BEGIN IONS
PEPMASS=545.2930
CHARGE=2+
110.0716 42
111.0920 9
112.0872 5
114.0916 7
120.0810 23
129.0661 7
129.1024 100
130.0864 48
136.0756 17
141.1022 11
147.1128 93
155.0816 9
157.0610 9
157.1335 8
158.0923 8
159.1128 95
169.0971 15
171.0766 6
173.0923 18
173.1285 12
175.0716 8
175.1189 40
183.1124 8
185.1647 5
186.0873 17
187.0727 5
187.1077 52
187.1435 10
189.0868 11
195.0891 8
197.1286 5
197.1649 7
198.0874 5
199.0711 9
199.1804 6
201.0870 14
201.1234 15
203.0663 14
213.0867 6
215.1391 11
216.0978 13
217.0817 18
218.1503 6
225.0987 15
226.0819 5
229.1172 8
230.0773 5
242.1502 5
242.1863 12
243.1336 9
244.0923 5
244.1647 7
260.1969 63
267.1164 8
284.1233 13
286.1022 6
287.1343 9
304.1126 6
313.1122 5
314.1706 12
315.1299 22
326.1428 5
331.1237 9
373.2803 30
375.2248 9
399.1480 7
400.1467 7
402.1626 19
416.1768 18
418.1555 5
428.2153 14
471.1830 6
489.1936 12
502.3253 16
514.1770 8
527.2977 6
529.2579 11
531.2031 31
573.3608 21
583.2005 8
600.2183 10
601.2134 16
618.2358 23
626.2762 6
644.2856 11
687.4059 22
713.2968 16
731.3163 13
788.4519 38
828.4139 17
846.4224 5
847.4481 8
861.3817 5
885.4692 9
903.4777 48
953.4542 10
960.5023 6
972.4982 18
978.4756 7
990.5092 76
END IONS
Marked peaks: y1-H2O = 129.1024, y1-NH3 = 130.0864, y1 = 147.1128, a2 = 159.1128, b2-H2O = 169.0971, b2 = 187.1077, y2-H2O = 242.1863, y2 = 260.1969, b3-H2O = 284.1233, SDT-H2O internal = 286.1022, TNA internal = 287.1343, SDT internal = 304.1126, DTN-H2O internal = 313.1122, AEI internal = 314.1706, NAE internal = 315.1299, DTN internal = 331.1237, y3 = 373.2803, DTNA internal = 402.1626, TNAE internal = 416.1768, SDTN internal = 418.1555, NAEI internal = 428.2153, y4 = 502.3253, y5 = 573.3608, y6 = 687.4059, y7 = 788.4519, y8-H2O = 885.4692, y8 = 903.4777, y9-H2O = 972.4982, y9 = 990.5092
Assignment: VSDTNAEIIK
Conf.: very strong
Formula: C46H80N12O18
Error: +0.1 ppm
Matched intensity: 54%
Bonds covered: 9 of 9
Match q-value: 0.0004
Observed mass: 1088.571 Da
Residues whose order the peaks leave open: none

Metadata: The study's record names Spodoptera frugiperda and Trichoplusia ni. Recorded for this sample: strain: Sf21; material: cells; extract: tryptic peptides, high pH reversed-phase prefractionated; method: MaxQuant Andromeda peak list, HCD FTMS. Digestion was done with trypsin. Multiply charged fragments may be listed at their singly charged m/z, since the data were charge-deconvoluted.